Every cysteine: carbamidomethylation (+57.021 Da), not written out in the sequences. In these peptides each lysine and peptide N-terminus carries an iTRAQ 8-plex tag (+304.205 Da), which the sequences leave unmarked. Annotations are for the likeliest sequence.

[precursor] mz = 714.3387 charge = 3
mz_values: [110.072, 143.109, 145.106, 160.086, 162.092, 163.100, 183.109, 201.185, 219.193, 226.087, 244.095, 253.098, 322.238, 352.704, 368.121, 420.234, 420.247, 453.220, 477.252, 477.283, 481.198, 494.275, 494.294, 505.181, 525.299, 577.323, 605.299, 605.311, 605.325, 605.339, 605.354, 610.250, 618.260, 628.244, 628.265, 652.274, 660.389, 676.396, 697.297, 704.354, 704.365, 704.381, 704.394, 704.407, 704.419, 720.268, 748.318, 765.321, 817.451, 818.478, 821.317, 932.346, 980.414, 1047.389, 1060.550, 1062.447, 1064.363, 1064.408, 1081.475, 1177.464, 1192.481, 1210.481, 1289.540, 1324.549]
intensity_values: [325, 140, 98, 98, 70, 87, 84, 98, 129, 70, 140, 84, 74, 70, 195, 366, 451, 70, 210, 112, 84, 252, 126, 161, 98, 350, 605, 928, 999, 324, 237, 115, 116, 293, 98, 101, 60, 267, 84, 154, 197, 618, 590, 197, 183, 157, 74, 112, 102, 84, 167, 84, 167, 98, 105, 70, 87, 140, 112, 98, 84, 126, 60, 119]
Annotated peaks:
628.265 y5
765.321 y6 +H
980.414 y8 +SQ
1081.475 y9 +T
1210.481 y10 +E
1324.549 y11 +N
420.234 b1 +D
477.252 b2 +G
605.325 b3 +Q
704.394 b4 +V
1060.550 b7 +INE
610.250 y5-H2O
1064.408 y9-NH3
1192.481 y10-H2O
577.323 a3
676.396 a4
368.121 int HDD
505.181 int HHDD
110.072 imm H
Match: DGQVINETSQHHDDLE
Assignment confidence: 99%
Formula: C81[13C]7H137N26[15N]O35; Calculated monoisotopic mass: 2139.9976 Da; Mass error: -1.5 ppm; Cleavages seen: 10 of 15; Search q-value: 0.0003; From protein: Vimentin (VIM, A0ABI7YXG4); Taxon: Felis catus

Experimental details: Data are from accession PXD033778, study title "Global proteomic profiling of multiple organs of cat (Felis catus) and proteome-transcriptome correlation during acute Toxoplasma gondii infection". Source species: Felis catus. Experimental condition: time: 7 days post-infection. The protease here was trypsin. MS instrument: TripleTOF 5600.